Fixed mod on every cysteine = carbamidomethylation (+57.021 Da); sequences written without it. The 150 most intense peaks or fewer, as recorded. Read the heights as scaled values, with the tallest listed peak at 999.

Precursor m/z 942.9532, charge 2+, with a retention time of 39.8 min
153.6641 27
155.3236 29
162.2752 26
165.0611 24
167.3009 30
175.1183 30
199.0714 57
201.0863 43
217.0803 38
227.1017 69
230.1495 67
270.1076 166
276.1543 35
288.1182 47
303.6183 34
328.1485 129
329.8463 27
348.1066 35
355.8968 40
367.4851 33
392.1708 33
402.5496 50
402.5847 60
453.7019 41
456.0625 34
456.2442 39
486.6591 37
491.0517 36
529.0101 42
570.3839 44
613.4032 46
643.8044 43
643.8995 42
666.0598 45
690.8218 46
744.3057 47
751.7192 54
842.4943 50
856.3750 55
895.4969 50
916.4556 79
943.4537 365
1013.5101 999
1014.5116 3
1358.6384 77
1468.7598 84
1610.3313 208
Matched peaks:
- 276.1543: y2 +EK
- 916.4556: y8
- 1013.5101: y9 +P
- 1468.7598: y13
- 217.0803: b2 +DT
- 288.1182: b3 +A
- 744.3057: b7
- 199.0714: b2-H2O
- 270.1076: b3-H2O
- 201.0863: internal AE
- 227.1017: internal EP
- 230.1495: internal TK
- 328.1485: internal PET
- 456.2442: internal PETK
- 1014.5116: y9 isotope
Potential peptides:
#1 DTAEPETKPPTLDDVEK | 0.90
Mods: none | Molecular formula: C80H129N19O33 | Monoisotopic mass: 1883.9000 Da | Precursor mass error: -4.3 ppm | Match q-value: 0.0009 | Neutral mass: 1883.892 Da | Residues whose order the peaks leave open: D1-T2, P5-T7, P10-V15, E16-K17

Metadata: This sample is of Schistosoma mansoni origin. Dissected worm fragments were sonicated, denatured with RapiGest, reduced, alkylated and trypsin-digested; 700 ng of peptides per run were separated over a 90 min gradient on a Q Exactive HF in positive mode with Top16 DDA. The sample: material: esophageal fragment of adult worm; time: adult, 45 days after mouse infection. Protein digestion was performed with trypsin. Instrument of acquisition: Q Exactive HF.